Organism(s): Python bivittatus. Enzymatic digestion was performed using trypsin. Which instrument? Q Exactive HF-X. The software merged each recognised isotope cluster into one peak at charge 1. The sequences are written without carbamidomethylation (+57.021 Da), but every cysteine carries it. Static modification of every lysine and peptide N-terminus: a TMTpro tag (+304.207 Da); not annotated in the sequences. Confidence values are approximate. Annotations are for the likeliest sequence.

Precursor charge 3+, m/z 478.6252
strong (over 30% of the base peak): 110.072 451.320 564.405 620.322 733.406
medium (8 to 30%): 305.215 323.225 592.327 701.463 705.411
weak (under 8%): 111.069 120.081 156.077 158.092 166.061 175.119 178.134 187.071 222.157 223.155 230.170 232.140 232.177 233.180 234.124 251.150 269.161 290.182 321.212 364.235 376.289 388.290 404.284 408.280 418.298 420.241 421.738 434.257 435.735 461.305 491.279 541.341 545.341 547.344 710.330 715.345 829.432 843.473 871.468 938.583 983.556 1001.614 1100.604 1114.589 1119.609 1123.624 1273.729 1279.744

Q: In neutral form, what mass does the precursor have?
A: The value is 1432.854 Da, the product of (m/z − 1.00728) and 3.

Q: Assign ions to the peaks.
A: 451.320 y1 +K, 564.405 y2 +L, 701.463 y3 +H, 434.257 b1 +E, 491.279 b2 +G, 620.322 b3 +E, 733.406 b4 +L, 435.735 b5^2 +H, 983.556 b6 +L, 592.327 a3, 705.411 a4, 187.071 int(GE), 223.155 int(LH-28), 251.150 int(LH), 364.235 int(LHL), 110.072 Imm-H, 305.215 cleaved tag

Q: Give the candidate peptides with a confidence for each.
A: EGELHLK
P(correct): 99%